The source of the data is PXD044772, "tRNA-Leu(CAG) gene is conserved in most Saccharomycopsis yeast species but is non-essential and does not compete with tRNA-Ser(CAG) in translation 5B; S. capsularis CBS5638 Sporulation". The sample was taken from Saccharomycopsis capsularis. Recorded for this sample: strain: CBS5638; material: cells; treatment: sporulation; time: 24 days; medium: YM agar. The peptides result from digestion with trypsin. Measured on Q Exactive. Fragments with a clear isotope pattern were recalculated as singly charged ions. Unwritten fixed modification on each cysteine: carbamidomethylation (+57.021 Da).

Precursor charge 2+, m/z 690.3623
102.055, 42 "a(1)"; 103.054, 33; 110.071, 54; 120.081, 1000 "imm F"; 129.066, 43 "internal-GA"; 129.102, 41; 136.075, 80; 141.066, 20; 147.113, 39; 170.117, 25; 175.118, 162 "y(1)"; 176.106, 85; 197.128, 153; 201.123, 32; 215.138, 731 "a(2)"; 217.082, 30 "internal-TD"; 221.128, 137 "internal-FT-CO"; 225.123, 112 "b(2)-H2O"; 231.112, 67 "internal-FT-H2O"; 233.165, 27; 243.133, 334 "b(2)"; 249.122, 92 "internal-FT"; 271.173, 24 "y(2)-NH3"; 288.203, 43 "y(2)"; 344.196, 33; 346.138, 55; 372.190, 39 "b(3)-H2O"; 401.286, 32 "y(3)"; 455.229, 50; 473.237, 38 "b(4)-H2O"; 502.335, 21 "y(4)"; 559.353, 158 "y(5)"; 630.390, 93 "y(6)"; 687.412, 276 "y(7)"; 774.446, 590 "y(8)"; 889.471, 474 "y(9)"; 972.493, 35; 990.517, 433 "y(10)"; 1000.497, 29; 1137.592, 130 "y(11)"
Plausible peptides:
#1 ELFTDSGAGTLIR	high
PTMs: none | Precursor mass error: +0.6 ppm | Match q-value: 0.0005 | From protein: Protein ARG5,6, mitochondrial (DASC09_046410, A0AAV5QRF4) | Position in protein: 320-332